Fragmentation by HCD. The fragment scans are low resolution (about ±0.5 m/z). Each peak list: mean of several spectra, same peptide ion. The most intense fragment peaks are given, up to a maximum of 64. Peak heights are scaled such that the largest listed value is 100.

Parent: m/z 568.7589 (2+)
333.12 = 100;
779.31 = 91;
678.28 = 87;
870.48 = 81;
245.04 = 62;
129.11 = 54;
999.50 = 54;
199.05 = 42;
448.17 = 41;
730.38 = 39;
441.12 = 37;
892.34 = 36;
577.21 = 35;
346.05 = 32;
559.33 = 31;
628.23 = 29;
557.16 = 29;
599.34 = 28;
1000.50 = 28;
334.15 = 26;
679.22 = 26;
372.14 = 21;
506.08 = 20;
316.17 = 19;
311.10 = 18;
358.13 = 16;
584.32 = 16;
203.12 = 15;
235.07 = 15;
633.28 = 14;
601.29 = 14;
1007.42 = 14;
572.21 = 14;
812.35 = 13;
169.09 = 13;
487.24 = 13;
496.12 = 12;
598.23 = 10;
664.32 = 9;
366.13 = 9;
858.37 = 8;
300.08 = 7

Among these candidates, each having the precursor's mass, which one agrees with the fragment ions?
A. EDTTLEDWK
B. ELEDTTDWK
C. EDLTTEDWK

C
Matched b and y ions by option: 7 for A, 5 for B and 9 for C.

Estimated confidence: near certain
Annotation: y(1)-H2O at 129.11; b(2) at 245.04; y(2)-NH3 at 316.17; y(2) at 333.12; b(3) at 358.13; b(4)-H2O at 441.12; y(3) at 448.17; y(4) at 577.21; y(5) at 678.28; y(5) iso1 at 679.22; y(6) at 779.31; y(7) at 892.34; y(8) at 1007.42